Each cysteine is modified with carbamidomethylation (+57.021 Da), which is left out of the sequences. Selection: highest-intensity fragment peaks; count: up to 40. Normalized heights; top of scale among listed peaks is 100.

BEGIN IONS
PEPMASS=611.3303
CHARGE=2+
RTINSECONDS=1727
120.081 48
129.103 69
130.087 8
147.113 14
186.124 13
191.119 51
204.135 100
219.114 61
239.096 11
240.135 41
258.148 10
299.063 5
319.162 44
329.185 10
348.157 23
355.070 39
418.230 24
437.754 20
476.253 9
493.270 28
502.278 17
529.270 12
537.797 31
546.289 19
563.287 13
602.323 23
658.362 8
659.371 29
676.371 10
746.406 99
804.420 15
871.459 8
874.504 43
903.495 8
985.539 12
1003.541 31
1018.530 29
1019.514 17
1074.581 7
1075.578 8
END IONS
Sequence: FATRSIQVDGK
Probability correct: 0.90
Close rivals: none
Formula: C53H88N16O17 | Cleavages seen: 9 of 10 | Neutral mass: 1220.646 Da | Residues the ladder does not order: T3-R4
Matched peaks:
147.11	y1
204.14	y2
319.16	y3
418.23	y4
546.29	y5
659.37	y6
746.41	y7
1003.54	y9
502.28	y9 2+
1074.58	y10
537.80	y10 2+
219.11	b2
476.25	b4
563.29	b5
676.37	b6
903.50	b8
1018.53	b9
129.10	y1-H2O
130.09	y1-NH3
186.12	y2-H2O
529.27	y5-NH3
985.54	y9-H2O
493.27	y9-H2O 2+
658.36	b6-H2O
191.12	a2
602.32	parent-H2O 2+
120.08	immonium F
1075.58	y10 M+1

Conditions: The analysed material came from Homo sapiens. The fragmentation method was HCD.